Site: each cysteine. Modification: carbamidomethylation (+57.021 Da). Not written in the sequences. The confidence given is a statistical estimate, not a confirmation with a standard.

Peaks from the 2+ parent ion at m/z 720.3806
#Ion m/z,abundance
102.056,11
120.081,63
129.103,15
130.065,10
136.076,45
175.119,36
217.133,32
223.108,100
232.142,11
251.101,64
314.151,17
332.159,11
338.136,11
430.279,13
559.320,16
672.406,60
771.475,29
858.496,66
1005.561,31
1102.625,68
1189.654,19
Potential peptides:
1. SYSPFSVLEVVGR: firm, 99%
Modified residues: none
Formula: C66H102N16O20
Error: +0.7 ppm
Backbone bonds with an ion: 10 of 12
Precursor neutral mass: 1438.747 Da
Order taken from the database: S1-Y2
Identified fragments: 102.056 = E immonium, 120.081 = F immonium, 136.076 = Y immonium, 175.119 = y1, 223.108 = a2, 232.142 = y2, 251.101 = b2, 314.151 = SPF-H2O internal, 332.159 = SPF internal, 338.136 = b3, 430.279 = y4, 559.320 = y5, 672.406 = y6, 771.475 = y7, 858.496 = y8, 1005.561 = y9, 1102.625 = y10, 1189.654 = y11

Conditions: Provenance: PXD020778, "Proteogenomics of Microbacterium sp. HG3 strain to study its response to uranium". Sample origin: Microbacterium sp. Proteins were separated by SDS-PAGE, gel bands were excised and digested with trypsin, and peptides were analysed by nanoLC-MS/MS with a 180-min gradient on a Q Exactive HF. Conditions of this sample: strain: HG3. The sample was digested using trypsin. Acquisition was done on Q Exactive HF.